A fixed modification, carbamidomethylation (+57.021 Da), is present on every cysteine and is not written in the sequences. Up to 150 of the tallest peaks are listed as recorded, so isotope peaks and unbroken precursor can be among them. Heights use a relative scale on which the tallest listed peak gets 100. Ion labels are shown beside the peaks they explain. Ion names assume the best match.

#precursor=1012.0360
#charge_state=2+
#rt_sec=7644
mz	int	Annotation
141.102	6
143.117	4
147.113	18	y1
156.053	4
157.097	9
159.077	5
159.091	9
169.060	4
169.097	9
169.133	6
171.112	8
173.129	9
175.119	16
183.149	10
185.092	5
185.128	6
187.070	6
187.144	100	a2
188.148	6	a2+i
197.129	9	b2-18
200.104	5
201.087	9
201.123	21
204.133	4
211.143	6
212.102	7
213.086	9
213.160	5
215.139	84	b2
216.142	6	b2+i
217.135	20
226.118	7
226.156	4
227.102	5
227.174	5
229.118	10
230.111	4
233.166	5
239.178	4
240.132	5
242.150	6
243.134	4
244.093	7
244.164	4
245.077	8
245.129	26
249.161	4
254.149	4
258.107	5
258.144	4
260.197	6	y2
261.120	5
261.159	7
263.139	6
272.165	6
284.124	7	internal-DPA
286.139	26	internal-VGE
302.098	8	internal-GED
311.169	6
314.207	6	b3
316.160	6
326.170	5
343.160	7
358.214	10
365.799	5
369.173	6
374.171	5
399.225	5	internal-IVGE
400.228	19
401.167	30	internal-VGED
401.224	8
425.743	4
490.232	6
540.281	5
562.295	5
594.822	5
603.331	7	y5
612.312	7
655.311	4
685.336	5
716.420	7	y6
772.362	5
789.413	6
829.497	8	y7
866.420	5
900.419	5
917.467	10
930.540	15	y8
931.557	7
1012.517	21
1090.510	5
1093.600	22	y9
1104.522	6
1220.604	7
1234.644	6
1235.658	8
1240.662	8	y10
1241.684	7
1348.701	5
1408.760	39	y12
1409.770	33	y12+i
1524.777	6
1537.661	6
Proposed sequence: TIVGEDPAFYTLLDEVLK, high, 99%
Monoisotopic mass: 2022.0561 Da
Share of listed intensity explained: 44%
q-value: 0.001

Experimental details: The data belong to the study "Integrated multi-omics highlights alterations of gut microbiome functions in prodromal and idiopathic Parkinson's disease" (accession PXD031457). Recorded for this sample: organism: human gut metagenome; material: feces. The sample was digested using trypsin. Analysis was carried out on Q Exactive HF.